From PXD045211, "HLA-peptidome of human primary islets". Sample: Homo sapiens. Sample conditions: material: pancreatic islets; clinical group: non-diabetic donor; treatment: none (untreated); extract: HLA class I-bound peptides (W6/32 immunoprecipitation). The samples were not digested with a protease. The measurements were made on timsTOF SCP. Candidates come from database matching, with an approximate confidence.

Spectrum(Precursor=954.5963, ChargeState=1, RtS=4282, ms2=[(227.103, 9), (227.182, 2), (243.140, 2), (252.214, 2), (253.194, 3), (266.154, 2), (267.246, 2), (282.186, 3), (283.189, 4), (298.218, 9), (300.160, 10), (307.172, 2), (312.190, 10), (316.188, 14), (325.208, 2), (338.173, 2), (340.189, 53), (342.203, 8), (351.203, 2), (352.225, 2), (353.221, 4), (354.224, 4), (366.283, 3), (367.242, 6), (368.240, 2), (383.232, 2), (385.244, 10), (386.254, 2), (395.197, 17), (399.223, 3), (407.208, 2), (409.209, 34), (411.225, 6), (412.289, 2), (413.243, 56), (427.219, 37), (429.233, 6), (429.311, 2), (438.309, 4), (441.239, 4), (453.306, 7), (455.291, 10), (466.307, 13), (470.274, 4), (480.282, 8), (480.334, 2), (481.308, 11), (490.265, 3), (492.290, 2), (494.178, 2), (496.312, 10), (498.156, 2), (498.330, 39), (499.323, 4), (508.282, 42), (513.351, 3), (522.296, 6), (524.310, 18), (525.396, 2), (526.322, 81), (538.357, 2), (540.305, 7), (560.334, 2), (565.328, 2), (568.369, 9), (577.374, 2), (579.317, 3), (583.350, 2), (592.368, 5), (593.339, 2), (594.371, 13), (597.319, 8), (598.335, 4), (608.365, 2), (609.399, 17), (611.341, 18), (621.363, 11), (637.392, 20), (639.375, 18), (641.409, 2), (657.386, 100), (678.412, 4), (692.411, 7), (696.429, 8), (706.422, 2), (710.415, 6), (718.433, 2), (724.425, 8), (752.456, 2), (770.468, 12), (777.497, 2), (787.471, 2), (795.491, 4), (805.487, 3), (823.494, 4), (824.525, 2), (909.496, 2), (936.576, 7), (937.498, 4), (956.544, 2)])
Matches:
  ALLPELSVL [secure, 99%]
Modifications: none
Chemical formula: C45H79N9O13
Matched intensity: 36%
Bond coverage: 7 of 8
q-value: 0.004
Protein match: Ribosome-binding protein 1 (RRBP1, Q9P2E9)
Residues: 1069-1077
Species: Homo sapiens
Measured neutral mass: 953.589 Da
Order not shown by the fragments: A1-L2
Fragment annotation:
b3	298.218
internal LPE	340.189
internal PELS	427.219
internal ELSV	429.233
a5	496.312
b5	524.310
y5	560.334
a6	609.399
b6	637.392
y6-H2O	639.375
y6	657.386
a7	696.429
b7-H2O	706.422
b7	724.425
y7-H2O	752.456
y7	770.468
a8	795.491
b8-H2O	805.487
b8	823.494
precursor-H2O	936.576